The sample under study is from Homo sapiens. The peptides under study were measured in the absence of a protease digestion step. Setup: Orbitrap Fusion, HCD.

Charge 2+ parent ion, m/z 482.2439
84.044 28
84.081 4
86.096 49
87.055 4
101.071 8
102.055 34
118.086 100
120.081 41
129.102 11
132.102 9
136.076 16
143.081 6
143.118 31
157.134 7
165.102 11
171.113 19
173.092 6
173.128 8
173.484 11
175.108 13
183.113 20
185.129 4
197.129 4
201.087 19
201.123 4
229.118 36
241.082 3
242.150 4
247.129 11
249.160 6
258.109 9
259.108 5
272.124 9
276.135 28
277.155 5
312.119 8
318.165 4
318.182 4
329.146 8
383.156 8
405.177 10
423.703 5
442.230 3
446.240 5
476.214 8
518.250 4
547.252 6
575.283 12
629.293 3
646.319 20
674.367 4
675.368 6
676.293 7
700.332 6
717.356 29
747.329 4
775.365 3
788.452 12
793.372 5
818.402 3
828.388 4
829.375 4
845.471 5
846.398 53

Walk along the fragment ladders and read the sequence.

The precursor sits at m/z 482.2439 with charge 2+, so the neutral mass is 962.473 Da.

From the C-terminus, the y series, with water plus one proton (19.018) as its origin:
y1 118.086: +99.068 = V
y2 247.129: +129.043 = E
y3 318.165: +71.036 = A
y5 518.250: +200.085 = a gap consistent with A + E
y7 793.372: +275.122 = a gap consistent with F + Q, or K + M(+15.99)
Last y ion to MH+: 170.11 = a gap consistent with A + V, or G + L/I

b series, N-terminal end first, starting from the mass of a proton (1.007):
b2 171.113: +170.106 = a gap consistent with A + V, or G + L/I
b3 318.182: +147.069 = F
b4 446.240: +128.058 = Q
b5 575.283: +129.043 = E
b6 646.319: +71.036 = A
b7 717.356: +71.037 = A
b8 846.398: +129.042 = E
How far from the last b ion to MH+ minus water? 99.07 = V

What the steps support is [170.106 Da]FQEAAEV; they leave the rest open.

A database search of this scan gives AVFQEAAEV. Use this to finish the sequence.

- AV: calculated 170.106, observed 170.106
The whole peptide comes to 962.471 Da, against 962.473 measured.

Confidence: high
Assigned peaks:
- y1, 118.086
- y2, 247.129
- y3, 318.165
- y5, 518.250
- y7, 793.372
- b2, 171.113
- b3, 318.182
- b4, 446.240
- b5, 575.283
- b6, 646.319
- b7, 717.356
- b8, 846.398
- y2-H2O, 229.118
- y7-H2O, 775.365
- b6-NH3, 629.293
- b7-NH3, 700.332
- b8-H2O, 828.388
- b8-NH3, 829.375
- a2, 143.118
- a8, 818.402
- internal-AA, 143.081
- internal-EA-CO, 173.092
- internal-EA, 201.087
- internal-QE, 258.109
- internal-EAA, 272.124
- internal-FQ, 276.135
- internal-QEA, 329.146
- internal-FQE, 405.177
- internal-FQEA, 476.214
- imm(E-H2O), 84.044
- imm(Q), 101.071
- imm(E), 102.055
- imm(F), 120.081